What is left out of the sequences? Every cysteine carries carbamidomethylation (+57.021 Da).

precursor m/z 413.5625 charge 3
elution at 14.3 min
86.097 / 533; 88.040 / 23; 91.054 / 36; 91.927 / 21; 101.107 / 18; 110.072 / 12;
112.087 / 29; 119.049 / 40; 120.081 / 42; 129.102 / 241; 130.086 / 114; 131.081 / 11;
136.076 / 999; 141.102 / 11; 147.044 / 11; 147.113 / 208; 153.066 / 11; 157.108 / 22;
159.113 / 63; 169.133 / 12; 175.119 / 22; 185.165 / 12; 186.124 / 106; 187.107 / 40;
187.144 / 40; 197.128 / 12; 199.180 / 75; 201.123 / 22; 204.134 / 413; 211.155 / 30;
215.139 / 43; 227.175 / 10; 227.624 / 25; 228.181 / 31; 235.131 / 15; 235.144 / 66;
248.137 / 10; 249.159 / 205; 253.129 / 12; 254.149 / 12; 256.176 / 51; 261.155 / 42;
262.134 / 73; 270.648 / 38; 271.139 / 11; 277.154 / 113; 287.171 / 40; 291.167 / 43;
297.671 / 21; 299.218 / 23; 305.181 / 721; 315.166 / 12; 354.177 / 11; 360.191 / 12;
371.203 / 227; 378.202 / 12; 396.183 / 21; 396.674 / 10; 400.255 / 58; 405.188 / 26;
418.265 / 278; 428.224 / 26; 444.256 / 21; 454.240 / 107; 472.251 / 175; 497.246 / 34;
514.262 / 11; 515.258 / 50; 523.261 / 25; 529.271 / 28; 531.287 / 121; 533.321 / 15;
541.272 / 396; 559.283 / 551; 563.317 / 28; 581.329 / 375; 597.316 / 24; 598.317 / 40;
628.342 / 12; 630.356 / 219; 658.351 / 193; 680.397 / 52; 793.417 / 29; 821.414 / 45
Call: RVDTSVYLTGK
Est. probability: 0.99
Mods: none; Chemical formula: C54H91N15O18; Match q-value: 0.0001; Source protein: Basic membrane protein family protein (COPRO5265_0859, B5Y8V0); Position in protein: 306-316; Residues whose order the peaks leave open: R1-V2
Ions assigned:
m/z 136.076: immonium Y
m/z 305.181: y3
m/z 559.283: b5
m/z 86.097: immonium L/I
m/z 204.134: y2
m/z 541.272: b5-H2O
m/z 581.329: y5
m/z 418.265: y4
m/z 129.102: y1-H2O
m/z 371.203: b3
m/z 630.356: a6
m/z 147.113: y1
m/z 249.159: int YL-CO
m/z 658.351: b6
m/z 472.251: b4
m/z 531.287: a5
m/z 130.086: y1-NH3
m/z 277.154: int YL
m/z 454.240: b4-H2O
m/z 186.124: y2-H2O
m/z 400.255: y4-H2O
m/z 680.397: y6
m/z 256.176: b2
m/z 821.414: b7
m/z 291.167: y5++
m/z 215.139: int LT
m/z 120.081: b2-NH3++
m/z 287.171: y3-H2O
m/z 187.107: y2-NH3
m/z 187.144: int LT-CO
m/z 228.181: a2
m/z 793.417: a7
m/z 112.087: immonium R-NH3
m/z 563.317: y5-H2O
m/z 227.624: b4-H2O++
m/z 88.040: immonium D
m/z 201.123: y4-NH3++
m/z 444.256: a4
m/z 101.107: immonium K
m/z 197.128: int LT-H2O
m/z 378.202: int YLT
m/z 360.191: int YLT-H2O
m/z 354.177: b3-NH3
m/z 271.139: b5-H2O++

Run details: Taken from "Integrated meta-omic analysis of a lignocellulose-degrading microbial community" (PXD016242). Sample details: organism: SEM1b microbial consortium (Ruminiclostridium thermocellum, Coprothermobacter proteolyticus, Methanothermobacter thermautotrophicus and others); material: cells from culture; medium: spruce cellulose medium; time: 13 h. Enzyme: trypsin. Fragmentation was carried out by HCD, with Q Exactive as the instrument.